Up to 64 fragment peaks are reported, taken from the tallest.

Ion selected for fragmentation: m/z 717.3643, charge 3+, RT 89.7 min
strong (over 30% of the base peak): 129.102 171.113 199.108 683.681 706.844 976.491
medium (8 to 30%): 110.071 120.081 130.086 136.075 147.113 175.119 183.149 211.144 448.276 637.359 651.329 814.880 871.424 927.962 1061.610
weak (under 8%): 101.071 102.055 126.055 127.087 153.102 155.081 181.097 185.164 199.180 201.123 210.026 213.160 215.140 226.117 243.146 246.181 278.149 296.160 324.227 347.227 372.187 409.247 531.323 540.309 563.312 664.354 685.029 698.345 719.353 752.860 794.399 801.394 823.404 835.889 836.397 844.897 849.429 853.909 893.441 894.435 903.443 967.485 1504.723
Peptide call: TPPLITDYREYHTDTTVK (confidence 0.99)
Modifications: none | Elemental formula: C96H148N24O32 | Monoisotopic mass: 2149.0691 Da | Bond coverage: 12 of 17 | Source protein: DNA topoisomerase 2-alpha (TOP2A, P11388) | Location: 950-967 | Species: Homo sapiens | Neutral mass: 2149.071 Da | Residues whose order the peaks leave open: T6-D7, Y8-H12
Matched peaks: 102.055 = imm E, 110.071 = imm H, 129.102 = y1-H2O, 130.086 = y1-NH3, 136.075 = imm Y, 147.113 = y1, 171.113 = a2, 181.097 = b2-H2O, 183.149 = int PL-CO, 199.108 = b2, 201.123 = int TV, 211.144 = int PL, 215.140 = int IT, 246.181 = y2, 278.149 = b3-H2O, 296.160 = b3, 324.227 = int PLI, 347.227 = y3, 409.247 = b4, 448.276 = y4, 637.359 = int PPLITD, 651.329 = y16(3+), 664.354 = y6, 683.681 = y17(3+), 706.844 = y11(2+), 794.399 = b13(2+), 814.880 = y13(2+), 871.424 = y14(2+), 927.962 = y15(2+), 967.485 = y16-H2O(2+), 976.491 = y16(2+)

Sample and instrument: This one is from Homo sapiens. Proteolysis was carried out with trypsin. Fragment ions were generated by HCD.